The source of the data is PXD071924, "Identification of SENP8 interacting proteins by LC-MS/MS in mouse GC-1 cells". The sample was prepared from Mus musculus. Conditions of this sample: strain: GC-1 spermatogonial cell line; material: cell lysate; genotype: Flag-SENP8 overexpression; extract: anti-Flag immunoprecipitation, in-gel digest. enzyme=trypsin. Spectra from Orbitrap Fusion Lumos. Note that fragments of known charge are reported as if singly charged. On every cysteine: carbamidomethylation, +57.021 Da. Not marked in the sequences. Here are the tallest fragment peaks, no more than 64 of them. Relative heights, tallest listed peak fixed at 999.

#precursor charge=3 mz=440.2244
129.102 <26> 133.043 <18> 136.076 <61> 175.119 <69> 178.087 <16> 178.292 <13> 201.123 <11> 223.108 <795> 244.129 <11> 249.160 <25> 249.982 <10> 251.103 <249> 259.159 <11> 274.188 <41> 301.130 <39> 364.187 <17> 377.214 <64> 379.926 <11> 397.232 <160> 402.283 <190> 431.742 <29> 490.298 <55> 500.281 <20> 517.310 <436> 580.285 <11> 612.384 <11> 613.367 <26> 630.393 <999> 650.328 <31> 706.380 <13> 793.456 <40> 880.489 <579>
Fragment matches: y1 at 175.119, y3 at 377.214, imm(Y) at 136.076, y4 at 490.298, b2 at 301.130, y5 at 650.328, imm(C(cam)) at 133.043, b5-18 at 580.285
Hits:
#1 YHPLSACLTTR	0.90
Molecular formula: C57H91N17O17S | From protein: MMS19 nucleotide excision repair protein homolog (Mms19, Q9D071) | Location: 814-824 | Observed mass: 1317.651 Da | Stretches of unproven order: Y1-H2, P3-A6